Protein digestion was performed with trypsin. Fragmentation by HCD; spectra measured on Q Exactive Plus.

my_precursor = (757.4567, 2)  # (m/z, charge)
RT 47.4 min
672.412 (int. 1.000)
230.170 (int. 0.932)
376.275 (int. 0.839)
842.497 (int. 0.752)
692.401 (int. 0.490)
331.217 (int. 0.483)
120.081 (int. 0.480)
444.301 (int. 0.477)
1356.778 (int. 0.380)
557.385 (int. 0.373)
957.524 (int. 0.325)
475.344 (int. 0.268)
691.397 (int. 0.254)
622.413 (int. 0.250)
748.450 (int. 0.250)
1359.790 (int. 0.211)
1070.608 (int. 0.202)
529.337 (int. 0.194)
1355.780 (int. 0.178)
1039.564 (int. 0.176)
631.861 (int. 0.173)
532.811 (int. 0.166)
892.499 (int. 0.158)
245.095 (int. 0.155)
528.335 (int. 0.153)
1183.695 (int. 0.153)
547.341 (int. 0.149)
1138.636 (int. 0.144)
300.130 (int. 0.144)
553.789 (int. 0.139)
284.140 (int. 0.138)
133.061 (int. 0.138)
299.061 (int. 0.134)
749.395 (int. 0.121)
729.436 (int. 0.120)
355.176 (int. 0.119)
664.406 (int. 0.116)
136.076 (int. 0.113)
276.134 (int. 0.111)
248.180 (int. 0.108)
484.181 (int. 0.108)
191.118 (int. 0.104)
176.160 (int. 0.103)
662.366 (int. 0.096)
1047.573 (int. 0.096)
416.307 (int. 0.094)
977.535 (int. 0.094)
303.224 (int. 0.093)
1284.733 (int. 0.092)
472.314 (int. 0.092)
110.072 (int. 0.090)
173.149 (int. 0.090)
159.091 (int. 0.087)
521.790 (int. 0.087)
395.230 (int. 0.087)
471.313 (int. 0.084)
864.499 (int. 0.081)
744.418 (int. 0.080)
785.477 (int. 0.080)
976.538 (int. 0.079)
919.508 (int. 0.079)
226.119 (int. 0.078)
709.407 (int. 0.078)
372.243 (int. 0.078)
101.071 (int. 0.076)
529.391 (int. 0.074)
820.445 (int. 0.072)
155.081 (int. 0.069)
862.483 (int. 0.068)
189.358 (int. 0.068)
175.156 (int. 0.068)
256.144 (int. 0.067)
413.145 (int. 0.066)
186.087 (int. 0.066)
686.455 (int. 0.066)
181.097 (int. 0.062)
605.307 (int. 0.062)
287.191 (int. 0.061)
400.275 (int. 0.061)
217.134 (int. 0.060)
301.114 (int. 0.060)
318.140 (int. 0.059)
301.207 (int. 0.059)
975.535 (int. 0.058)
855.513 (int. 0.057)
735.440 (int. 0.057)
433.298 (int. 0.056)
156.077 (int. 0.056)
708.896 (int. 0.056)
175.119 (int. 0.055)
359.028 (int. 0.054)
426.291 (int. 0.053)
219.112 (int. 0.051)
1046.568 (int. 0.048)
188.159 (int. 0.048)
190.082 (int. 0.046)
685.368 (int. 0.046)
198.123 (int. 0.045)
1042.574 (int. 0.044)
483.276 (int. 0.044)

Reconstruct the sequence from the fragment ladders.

Taking the precursor at m/z 757.4567 with its charge of 2+, we get a neutral mass of 1512.899 Da.

y series, C-terminal residue first, counted from water plus a proton (19.018):
y1 376.275: +357.257 = K(+229.16)
y2 475.344: +99.069 = V
y3 622.413: +147.069 = F
y4 785.477: +163.064 = Y
y5 842.497: +57.020 = G
y6 957.524: +115.027 = D
y7 1070.608: +113.084 = L/I
y8 1183.695: +113.087 = L/I
Taking the last y ion from MH+ leaves 330.21 = T with the terminal +229.16

With a proton (1.007) as the starting point, the b ladder from the N-terminus reads:
b1 331.217: +330.210 = T with the terminal +229.16
b2 444.301: +113.084 = L/I
b3 557.385: +113.084 = L/I
b4 672.412: +115.027 = D
b5 729.436: +57.024 = G
b6 892.499: +163.063 = Y
b7 1039.564: +147.065 = F
b8 1138.636: +99.072 = V
From the end of the b ladder to the whole peptide (MH+, less water): 357.26 = K(+229.16)

[TMT6plex]-TLIDGYFVK[TMT6plex], calculated mass 1512.896 Da, is the peptide that was matched. Caveat: nothing in these steps tells L from I.

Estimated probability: 99%
Fragment annotation:
F immonium: 120.081
Y immonium: 136.076
intact tag: 230.170
a1: 303.224
b1: 331.217
y1: 376.275
a2: 416.307
b2-H2O: 426.291
b2: 444.301
y2: 475.344
a3: 529.391
b3: 557.385
y3: 622.413
b4: 672.412
b5: 729.436
p-H2O++: 748.450
y4: 785.477
y5: 842.497
a6: 864.499
b6: 892.499
y6: 957.524
b7: 1039.564
y7: 1070.608
b8: 1138.636
y8: 1183.695